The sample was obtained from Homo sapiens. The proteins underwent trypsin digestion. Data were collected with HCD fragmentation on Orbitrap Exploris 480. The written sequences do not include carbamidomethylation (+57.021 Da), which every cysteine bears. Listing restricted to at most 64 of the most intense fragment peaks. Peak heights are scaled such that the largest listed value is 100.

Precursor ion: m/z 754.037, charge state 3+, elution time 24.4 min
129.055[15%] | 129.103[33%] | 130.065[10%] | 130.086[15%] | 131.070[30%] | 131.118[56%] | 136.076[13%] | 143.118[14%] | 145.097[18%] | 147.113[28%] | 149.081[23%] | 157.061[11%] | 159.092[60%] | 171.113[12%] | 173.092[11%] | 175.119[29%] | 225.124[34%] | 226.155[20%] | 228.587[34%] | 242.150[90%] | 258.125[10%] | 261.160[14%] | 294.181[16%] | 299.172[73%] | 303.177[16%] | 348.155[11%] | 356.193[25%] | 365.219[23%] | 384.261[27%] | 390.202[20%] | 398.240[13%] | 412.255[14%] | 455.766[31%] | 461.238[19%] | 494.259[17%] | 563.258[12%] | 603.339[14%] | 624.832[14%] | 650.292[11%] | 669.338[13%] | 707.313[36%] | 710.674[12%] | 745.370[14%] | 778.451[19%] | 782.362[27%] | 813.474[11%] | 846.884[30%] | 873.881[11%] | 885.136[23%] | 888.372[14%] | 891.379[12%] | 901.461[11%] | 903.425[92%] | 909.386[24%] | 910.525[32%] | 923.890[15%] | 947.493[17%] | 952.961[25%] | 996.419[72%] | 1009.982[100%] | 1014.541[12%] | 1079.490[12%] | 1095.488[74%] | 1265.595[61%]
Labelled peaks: 175.119 is y1 +R, 303.177 is y2 +Q, 782.362 is y13++, 846.884 is y14++ +E, 903.425 is y15++ +L, 952.961 is y16++ +V, 1009.982 is y17++ +N, 242.150 is b2 +LQ, 356.193 is b3 +N, 225.124 is b2-NH3
Putative peptide: LQNVLESERENCGLVSEQR (90%)
Chemical formula: C91H154N30O35S
Intensity explained: 27%
Bonds covered: 7 of 18
From protein: Sodium channel and clathrin linker 1 (SCLT1, Q96NL6)
Position in protein: 495-513
Measured neutral mass: 2259.089 Da